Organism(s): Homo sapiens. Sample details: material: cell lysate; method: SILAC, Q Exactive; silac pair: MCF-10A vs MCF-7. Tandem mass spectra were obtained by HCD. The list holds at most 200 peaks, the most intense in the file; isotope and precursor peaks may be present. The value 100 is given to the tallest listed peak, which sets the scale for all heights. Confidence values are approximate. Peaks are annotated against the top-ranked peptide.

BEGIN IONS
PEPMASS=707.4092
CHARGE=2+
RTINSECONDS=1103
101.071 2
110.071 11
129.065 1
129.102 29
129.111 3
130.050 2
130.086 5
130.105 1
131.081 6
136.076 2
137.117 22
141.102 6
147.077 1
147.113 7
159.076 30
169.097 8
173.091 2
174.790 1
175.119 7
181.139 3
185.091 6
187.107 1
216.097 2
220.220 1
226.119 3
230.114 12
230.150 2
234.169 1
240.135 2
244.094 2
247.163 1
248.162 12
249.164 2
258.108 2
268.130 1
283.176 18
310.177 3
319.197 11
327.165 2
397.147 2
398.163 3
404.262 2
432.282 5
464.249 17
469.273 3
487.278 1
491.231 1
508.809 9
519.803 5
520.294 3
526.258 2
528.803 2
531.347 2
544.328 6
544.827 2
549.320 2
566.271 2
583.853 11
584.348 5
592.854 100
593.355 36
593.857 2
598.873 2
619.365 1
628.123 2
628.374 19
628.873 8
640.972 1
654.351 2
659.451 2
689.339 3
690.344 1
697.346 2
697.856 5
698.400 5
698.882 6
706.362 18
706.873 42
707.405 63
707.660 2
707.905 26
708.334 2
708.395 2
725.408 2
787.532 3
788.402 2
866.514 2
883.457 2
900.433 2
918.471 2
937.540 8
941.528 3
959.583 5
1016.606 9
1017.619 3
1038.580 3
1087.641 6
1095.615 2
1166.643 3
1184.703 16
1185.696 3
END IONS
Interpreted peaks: 147.11 = y1; 248.16 = y2; 319.20 = y3; 432.28 = y4; 531.35 = y5; 659.45 = y6; 787.53 = y7; 959.58 = y9; 1016.61 = y10; 508.81 = y10^2+; 1087.64 = y11; 544.33 = y11^2+; 1184.70 = y12; 592.85 = y12^2+; 628.37 = y13^2+; 159.08 = b2; 230.11 = b3; 327.17 = b4; 883.46 = b10; 1095.62 = b12; 1166.64 = b13; 129.10 = y1-H2O; 130.09 = y1-NH3; 230.15 = y2-H2O; 583.85 = y12-H2O^2+; 619.37 = y13-H2O^2+; 131.08 = a2; 698.40 = parent-H2O^2+; 698.88 = parent-NH3^2+; 707.41 = parent^2+; 101.07 = internal AG-CO; 129.07 = internal AG; 141.10 = internal AP-CO; 169.10 = internal AP; 173.09 = internal AT; 226.12 = internal PAG; 240.14 = internal AAP; 398.16 = internal PAGGD; 526.26 = internal PAGGDK; 249.16 = y2 13C; 544.83 = y11^2+ 13C; 593.36 = y12^2+ 13C; 593.86 = y12^2+ 13C2; 628.87 = y13^2+ 13C; 707.91 = parent^2+ 13C; 1185.70 = y12 13C
Suggested sequence: SAAPAGGDKKVIATK - 99%
Mods: none | Explained intensity: 67% | Bond coverage: 12 of 14 | Observed mass: 1412.804 Da